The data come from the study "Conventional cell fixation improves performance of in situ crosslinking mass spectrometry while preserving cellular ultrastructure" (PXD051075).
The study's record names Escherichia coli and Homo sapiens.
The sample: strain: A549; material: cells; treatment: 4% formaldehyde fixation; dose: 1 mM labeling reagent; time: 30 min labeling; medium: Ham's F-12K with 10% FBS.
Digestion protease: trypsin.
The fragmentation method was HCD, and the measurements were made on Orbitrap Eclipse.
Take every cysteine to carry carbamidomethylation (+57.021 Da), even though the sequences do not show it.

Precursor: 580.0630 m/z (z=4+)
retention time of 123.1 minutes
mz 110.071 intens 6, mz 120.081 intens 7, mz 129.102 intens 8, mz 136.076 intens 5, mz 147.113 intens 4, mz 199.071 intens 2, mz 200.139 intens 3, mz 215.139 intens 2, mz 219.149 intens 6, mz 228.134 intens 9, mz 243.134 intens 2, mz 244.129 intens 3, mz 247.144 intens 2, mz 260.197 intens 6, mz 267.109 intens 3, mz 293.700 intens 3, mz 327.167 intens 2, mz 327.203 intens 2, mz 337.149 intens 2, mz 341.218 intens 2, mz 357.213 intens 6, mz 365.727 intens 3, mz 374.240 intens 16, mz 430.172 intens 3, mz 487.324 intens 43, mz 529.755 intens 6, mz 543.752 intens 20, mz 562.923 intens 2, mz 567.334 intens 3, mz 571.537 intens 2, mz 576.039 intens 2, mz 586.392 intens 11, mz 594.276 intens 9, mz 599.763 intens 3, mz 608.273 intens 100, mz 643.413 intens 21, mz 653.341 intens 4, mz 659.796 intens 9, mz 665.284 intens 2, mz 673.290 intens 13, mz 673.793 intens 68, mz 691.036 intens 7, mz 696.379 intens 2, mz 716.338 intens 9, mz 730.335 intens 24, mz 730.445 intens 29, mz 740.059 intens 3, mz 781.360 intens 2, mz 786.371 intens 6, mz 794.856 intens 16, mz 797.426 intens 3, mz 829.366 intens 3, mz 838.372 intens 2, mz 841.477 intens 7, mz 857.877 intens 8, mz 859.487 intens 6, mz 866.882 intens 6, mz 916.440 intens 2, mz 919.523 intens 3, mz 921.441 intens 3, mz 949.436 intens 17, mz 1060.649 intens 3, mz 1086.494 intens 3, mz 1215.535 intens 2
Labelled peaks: 110.071 = immonium H, 120.081 = immonium F, 136.076 = immonium Y, 219.149 = a2, 247.144 = b2, 567.334 = y4, 653.341 = y16³⁺, 691.036 = y17³⁺, 696.379 = y5, 740.059 = y18³⁺, 797.426 = y6
Candidate: VFLENVIRDAVTYTEHAK(prop)R (0.40)